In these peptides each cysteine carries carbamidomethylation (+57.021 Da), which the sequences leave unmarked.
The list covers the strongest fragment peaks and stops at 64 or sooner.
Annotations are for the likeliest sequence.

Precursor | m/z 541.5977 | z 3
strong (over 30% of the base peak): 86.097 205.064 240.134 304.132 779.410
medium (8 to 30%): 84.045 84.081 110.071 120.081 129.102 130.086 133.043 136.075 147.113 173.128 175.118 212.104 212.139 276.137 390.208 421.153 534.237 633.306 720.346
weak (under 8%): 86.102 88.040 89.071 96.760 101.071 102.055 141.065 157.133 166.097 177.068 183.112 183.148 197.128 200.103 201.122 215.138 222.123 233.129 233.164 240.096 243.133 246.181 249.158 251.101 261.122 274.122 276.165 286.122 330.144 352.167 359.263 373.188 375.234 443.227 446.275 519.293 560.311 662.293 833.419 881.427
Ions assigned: 175.118 -> y1 +R; 276.165 -> y2 +T; 375.234 -> y3 +V; 446.275 -> y4 +A; 560.311 -> y5 +N; 720.346 -> y6 +C; 833.419 -> y7 +I; 200.103 -> b2 +AQ; 352.167 -> y6-NH3++; 373.188 -> int VIC; 84.045 -> imm(Q-NH3); 86.097 -> imm(L/I); 88.040 -> imm(D); 101.071 -> imm(Q); 133.043 -> imm(C(cam))
ID: AQSSTTDVICNAVTR [almost certain, 99%]
Precursor mass error: -1.1 ppm | Bond coverage: 8 of 14 | Source protein: Uncharacterized protein (TRIADDRAFT_60461, B3S898) | Precursor neutral mass: 1621.771 Da | Residues the ladder does not order: A1-Q2, S3-V8
Apparently also in the isolation window: M[Oxidation]GVPYCIVK/2 at m/z 541.77, with 147.113 -> y1; 205.064 -> b2; 246.181 -> y2; 304.132 -> b3; 359.263 -> y3; 519.293 -> y4; 779.410 -> y6

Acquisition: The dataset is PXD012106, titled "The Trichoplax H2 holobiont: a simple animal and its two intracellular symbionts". The sample originates from Trichoplax sp. H2. Conditions of this sample: material: whole animals. Enzymatic digestion was performed using trypsin. Setup: Q Exactive, HCD.